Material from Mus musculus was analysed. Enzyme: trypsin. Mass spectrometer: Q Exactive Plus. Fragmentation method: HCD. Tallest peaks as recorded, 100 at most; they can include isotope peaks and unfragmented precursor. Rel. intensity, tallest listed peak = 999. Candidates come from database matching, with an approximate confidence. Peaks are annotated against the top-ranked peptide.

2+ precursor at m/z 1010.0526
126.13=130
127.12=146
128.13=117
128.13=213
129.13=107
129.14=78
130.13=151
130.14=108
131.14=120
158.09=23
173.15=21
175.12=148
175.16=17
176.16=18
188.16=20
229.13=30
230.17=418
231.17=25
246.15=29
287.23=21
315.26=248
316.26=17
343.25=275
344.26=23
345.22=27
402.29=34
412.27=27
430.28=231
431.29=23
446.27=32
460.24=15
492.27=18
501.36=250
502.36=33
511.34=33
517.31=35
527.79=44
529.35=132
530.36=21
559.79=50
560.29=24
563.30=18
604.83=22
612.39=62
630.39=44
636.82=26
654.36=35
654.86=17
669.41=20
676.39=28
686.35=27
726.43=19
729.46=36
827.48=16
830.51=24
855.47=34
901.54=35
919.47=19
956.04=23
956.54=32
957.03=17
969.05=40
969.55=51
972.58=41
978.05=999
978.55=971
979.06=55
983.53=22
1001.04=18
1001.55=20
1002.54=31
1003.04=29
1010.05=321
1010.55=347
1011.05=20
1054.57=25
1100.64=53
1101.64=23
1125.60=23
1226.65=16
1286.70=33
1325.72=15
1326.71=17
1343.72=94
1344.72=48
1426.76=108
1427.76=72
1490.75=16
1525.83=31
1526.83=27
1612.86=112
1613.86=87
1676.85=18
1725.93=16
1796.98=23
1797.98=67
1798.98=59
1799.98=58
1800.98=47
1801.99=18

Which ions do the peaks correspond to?
tag reporter 126.13 | tag reporter 127.12 | tag reporter 128.13 | tag reporter 128.13 | tag reporter 129.13 | tag reporter 129.14 | tag reporter 130.13 | tag reporter 130.14 | tag reporter 131.14 | y1-NH3 158.09 | y1 175.12 | y2-NH3 229.13 | cleaved tag 230.17 | cleaved tag M+1 231.17 | y2 246.15 | a1 315.26 | a1 M+1 316.26 | b1 343.25 | b1 M+1 344.26 | y3 345.22 | a2 402.29 | b2-H2O 412.27 | b2 430.28 | b2 M+1 431.29 | y4 446.27 | a3 501.36 | a3 M+1 502.36 | b3-H2O 511.34 | y5 517.31 | b3 529.35 | b3 M+1 530.36 | b4-CH4SO 612.39 | y6 630.39 | b5-CH4SO 669.41 | b4 676.39 | b6-CH4SO 726.43 | y7 729.46 | y8 830.51 | b7-CH4SO 855.47 | y9 901.54 | b7 919.47 | y10 972.58 | precursor-CH4SO^2+ 978.05 | precursor-CH4SO^2+ M+1 978.55 | precursor-CH4SO^2+ M+2 979.06 | b8-CH4SO 983.53 | precursor-H2O^2+ 1001.04 | precursor-H2O^2+ M+1 1001.55 | precursor^2+ 1010.05 | precursor^2+ M+1 1010.55 | precursor^2+ M+2 1011.05 | b9-CH4SO 1054.57 | y11 1100.64 | y11 M+1 1101.64 | b10-CH4SO 1125.60 | b11-CH4SO 1226.65 | y13 1286.70 | y14-H2O 1325.72 | y14-H2O M+1 1326.71 | y14 1343.72 | y14 M+1 1344.72 | y15-CH4SO 1426.76 | y15-CH4SO M+1 1427.76 | y15 1490.75 | y16-CH4SO 1525.83 | y16-CH4SO M+1 1526.83 | y17-CH4SO 1612.86 | y17-CH4SO M+1 1613.86 | y17 1676.85

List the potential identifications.
[TMT6plex]-ISVM[Oxidation]GGEQAATVLATVAR
Chance of being right: 99%

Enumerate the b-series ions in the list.
b1, b2, b3, b4 and b7.

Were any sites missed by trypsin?
No.

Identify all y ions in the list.
y1, y2, y3, y4, y5, y6, y7, y8, y9, y10, y11, y13, y14, y15 and y17.

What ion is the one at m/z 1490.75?
m/z 1490.75 represents y15, namely the last 15 residues (MGGEQAATVLATVAR), charge 1+.